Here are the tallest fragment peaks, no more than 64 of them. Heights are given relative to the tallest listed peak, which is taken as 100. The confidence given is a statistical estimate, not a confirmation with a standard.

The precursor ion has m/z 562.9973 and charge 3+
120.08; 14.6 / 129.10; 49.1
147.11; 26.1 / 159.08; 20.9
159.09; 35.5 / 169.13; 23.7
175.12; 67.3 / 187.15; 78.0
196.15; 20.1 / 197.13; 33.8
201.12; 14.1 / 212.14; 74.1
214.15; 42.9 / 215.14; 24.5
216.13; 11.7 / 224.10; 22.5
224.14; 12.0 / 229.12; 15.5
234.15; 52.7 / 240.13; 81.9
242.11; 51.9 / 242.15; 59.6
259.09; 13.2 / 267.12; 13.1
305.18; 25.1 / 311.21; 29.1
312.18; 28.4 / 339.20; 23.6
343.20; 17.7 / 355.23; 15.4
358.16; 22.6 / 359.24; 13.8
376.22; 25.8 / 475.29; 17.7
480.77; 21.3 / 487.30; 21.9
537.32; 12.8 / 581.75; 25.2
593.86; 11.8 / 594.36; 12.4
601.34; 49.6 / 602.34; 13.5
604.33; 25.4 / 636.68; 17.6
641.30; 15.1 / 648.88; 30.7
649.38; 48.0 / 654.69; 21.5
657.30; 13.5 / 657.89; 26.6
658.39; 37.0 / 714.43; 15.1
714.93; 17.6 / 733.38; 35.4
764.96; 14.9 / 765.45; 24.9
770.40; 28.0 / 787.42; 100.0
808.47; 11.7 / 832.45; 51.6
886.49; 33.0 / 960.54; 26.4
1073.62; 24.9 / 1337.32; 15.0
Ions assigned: y1 +K 147.11, y2 +S 234.15, y3 +A 305.18, y4 +A 376.22, y5 +V 475.29, y6 +E 604.33, y7 +E 733.38, y8 +V 832.45, y9 +K 960.54, y9++ 480.77, y10 +I 1073.62, y10++ 537.32, y11++ +I 593.86, y12++ +Q 657.89, y13++ +I 714.43, y14++ +T 764.96, y15++ +S 808.47, b2 +AS 159.08, y1-H2O 129.10, y2-H2O 216.13, y12-H2O++ 648.88, y12-NH3++ 649.38, b3-H2O 242.11, internal-VAA 242.15, internal-TIQ 343.20, internal-VEE 358.16, y11++ 13C 594.36, y12++ 13C 658.39, y13++ 13C 714.93, y14++ 13C 765.45
ID: ASTIQIIKVEEVAASK
Posterior probability: 99%
Molecular formula: C74H131N19O25
Calculated monoisotopic mass: 1685.9564 Da
Mass error: +8.1 ppm
Matched intensity: 44%
Bond coverage: 15 of 15
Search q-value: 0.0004
Taxon: Mytilus galloprovincialis
Neutral mass: 1685.970 Da
Order taken from the database: none

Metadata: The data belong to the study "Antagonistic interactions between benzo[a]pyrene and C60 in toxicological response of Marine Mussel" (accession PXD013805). Sample: Mytilus galloprovincialis. Sample details: material: digestive gland. The proteins underwent trypsin digestion. MS used: LTQ Orbitrap Velos.